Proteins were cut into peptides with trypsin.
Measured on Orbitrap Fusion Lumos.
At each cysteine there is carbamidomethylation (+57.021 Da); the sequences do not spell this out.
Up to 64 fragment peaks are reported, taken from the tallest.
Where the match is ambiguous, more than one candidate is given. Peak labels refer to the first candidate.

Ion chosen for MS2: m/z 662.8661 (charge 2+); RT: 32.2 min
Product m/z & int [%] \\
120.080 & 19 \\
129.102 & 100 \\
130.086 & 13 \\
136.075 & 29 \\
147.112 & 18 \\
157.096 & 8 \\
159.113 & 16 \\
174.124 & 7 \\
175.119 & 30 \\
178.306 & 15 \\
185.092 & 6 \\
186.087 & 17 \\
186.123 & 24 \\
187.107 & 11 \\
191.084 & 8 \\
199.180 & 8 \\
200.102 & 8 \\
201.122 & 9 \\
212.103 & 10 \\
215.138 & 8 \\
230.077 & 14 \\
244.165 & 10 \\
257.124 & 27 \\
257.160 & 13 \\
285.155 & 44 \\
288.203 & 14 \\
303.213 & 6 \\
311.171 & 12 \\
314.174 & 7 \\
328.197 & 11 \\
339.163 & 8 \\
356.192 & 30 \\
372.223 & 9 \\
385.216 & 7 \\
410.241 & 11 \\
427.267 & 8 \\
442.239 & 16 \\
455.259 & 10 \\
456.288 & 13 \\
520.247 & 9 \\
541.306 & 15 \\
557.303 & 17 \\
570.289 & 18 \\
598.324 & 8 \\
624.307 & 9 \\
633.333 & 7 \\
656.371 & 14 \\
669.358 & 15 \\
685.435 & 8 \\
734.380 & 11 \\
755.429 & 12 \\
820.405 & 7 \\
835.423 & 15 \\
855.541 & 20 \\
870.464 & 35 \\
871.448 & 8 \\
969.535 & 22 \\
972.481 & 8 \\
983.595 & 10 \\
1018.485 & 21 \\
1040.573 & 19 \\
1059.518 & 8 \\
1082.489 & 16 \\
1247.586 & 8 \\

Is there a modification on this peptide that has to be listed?
No, none.

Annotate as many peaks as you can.
mz,ion
129.102,a2+
157.096,b2+
244.165,y2+
257.124,int GQA
257.160,a3+
285.155,b3+
328.197,a4+
339.163,b4-NH3+
356.192,b4+
372.223,y4+
385.216,int QAGK
427.267,a5+
455.259,b5+
557.303,y6+
570.289,b6+
656.371,y7+
669.358,b7+
870.464,y9+
969.535,y10+
1040.573,y11+

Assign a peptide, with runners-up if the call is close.
VGQAVDVVGQAGKP [0.99]

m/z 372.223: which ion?
It is y4+ at m/z 372.223: the last 4 residues (AGKP), charge 1+.

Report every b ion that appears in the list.
b2, b3, b4, b5, b6 and b7.